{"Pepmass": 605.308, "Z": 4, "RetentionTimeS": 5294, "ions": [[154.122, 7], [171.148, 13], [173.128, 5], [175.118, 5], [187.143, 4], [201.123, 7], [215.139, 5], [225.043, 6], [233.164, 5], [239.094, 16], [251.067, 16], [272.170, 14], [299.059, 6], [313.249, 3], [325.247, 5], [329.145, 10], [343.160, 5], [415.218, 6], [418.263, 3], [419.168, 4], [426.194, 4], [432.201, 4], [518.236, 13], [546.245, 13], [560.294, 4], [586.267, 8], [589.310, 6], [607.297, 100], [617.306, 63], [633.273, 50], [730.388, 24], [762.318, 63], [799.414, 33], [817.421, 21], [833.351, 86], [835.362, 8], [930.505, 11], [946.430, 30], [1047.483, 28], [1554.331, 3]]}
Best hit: M[Oxidation]RDVVLSIVNDLTIAESNC[Carbamidomethyl]PR
Confidence: 99%
Could also be: -
Calculated monoisotopic mass: 2417.2043 Da; Share of listed intensity explained: 71%; Residues whose order the peaks leave open: M1-D3, V9-L12
Marked peaks: {"y(7)": 833.351, "y(6)": 762.318, "b(5)": 617.306, "y(5)": 633.273, "b(7)-H2O": 799.414, "y(8)": 946.430, "y(9)": 1047.483, "b(6)": 730.388, "b(7)": 817.421, "y(2)": 272.170, "y(4)": 546.245, "b(4)": 518.236, "b(8)": 930.505, "internal VND": 329.145, "internal LS": 201.123, "a(5)": 589.310, "internal TIAE": 415.218, "internal LT": 215.139, "internal LS-CO": 173.128, "y(1)": 175.118, "internal NDL": 343.160, "internal LT-CO": 187.143, "y(3)": 432.201, "b(3)": 419.168}

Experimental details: Source organism: Homo sapiens. Enzymatic digestion was performed using trypsin.